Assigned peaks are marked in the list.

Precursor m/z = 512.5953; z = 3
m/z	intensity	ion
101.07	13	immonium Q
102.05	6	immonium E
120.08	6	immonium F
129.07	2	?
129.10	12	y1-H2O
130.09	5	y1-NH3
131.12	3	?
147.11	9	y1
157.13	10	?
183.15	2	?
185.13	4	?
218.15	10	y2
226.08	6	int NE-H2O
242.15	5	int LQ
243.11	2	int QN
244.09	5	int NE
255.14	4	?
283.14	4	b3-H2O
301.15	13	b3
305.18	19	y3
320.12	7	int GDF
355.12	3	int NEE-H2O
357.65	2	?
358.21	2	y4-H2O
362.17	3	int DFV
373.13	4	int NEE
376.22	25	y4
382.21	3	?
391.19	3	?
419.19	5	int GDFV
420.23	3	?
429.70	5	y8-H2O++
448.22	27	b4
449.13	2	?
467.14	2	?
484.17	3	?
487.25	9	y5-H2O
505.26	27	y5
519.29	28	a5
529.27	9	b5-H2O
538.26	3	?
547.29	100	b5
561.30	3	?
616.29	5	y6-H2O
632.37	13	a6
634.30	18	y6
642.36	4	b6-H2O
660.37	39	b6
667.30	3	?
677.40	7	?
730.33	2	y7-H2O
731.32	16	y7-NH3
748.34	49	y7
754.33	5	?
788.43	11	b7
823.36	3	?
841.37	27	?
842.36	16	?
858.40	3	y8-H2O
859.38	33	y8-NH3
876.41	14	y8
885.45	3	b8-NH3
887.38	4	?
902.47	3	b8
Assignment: KGDFVLQNEEASAK (almost certain)
Elemental formula: C66H106N18O24 | Theoretical neutral mass: 1534.7627 Da | Precursor mass error: +0.9 ppm | Cleavages seen: 11 of 13 | Measured neutral mass: 1534.764 Da | Order taken from the database: K1-D3

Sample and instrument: The sample: material: cells. Digestion was done with trypsin. Analysis was carried out on Orbitrap Fusion Lumos.